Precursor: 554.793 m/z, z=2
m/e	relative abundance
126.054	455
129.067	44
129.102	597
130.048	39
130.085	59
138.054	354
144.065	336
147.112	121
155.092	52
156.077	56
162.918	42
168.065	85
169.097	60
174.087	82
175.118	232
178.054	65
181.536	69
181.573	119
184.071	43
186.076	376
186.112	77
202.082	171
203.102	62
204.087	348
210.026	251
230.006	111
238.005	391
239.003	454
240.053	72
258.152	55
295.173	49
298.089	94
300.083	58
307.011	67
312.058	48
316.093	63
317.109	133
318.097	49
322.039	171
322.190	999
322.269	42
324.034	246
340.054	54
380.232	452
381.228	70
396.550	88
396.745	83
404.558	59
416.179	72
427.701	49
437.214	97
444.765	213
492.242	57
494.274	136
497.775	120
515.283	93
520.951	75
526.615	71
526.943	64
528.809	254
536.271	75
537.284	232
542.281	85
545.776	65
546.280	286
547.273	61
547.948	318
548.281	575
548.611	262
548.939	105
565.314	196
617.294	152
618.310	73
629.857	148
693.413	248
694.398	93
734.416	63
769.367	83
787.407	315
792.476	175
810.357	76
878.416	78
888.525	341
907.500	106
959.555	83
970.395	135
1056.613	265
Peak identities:
ion	m/z
y1+ +R	175.118
y2+ +F	322.190
y3+ +D	437.214
y4+ +K	565.314
y5+ +K	693.413
y6+ +V	792.476
y6++	396.745
y7+ +D	907.500
y8++ +S	497.775
b2+ +NS	202.082
b3+ +D	317.109
b4+ +V	416.179
b7+ +KKD	787.407
y4-NH3+	548.281
b2-H2O+	184.071
b3-NH3+	300.083
a2+	174.087
p-H2O++	545.776
p-NH3++	546.280
First choice: NSDVKKDFR [0.99]
Formula: C47H77N15O16
Theoretical neutral mass: 1107.5673 Da
Bonds covered: 8 of 8
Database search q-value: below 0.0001

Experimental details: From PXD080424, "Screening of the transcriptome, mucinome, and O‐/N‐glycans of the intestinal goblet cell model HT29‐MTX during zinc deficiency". The specimen is from Homo sapiens. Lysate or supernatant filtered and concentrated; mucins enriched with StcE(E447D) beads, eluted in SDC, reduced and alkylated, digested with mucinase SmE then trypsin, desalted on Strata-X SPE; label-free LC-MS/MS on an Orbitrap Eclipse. The sample was digested using trypsin. Mass spectrometer Orbitrap Eclipse, fragmentation HCD.